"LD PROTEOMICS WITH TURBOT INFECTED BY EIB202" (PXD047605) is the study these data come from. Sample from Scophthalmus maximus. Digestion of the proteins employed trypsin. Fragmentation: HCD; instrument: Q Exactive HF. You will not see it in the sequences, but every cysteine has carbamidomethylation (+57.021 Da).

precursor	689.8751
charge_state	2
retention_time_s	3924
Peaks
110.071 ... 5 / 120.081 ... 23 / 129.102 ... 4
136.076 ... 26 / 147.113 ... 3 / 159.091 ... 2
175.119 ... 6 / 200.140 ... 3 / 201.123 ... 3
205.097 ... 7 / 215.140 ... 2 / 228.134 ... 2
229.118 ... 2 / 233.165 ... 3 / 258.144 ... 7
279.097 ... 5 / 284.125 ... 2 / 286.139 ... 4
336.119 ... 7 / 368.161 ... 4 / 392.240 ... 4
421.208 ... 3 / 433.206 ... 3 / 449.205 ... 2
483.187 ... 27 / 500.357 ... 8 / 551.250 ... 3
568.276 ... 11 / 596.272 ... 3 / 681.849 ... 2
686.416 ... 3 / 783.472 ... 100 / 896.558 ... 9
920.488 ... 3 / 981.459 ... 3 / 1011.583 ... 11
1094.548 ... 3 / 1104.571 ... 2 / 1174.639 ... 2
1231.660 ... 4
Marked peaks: 120.08 -> imm F, 136.08 -> imm Y, 175.12 -> y1, 201.12 -> int. DI-CO, 205.10 -> b2, 229.12 -> int. DI, 279.10 -> int. YD, 284.13 -> int. PAD, 286.14 -> int. ADV, 336.12 -> int. GYD, 368.16 -> b3, 392.24 -> y7++, 449.21 -> int. GYDI, 483.19 -> b4, 500.36 -> y4, 568.28 -> a5, 596.27 -> b5, 686.42 -> y6, 783.47 -> y7, 896.56 -> y8, 1011.58 -> y9, 1174.64 -> y10, 1231.66 -> y11
Sequences that fit:
#1 FGYDIPADVLIR [very strong]
Mods: none
Chemical formula: C65H99N15O18
Precursor mass error: +4.6 ppm
Explained intensity: 84%
Backbone bonds with an ion: 8 of 11
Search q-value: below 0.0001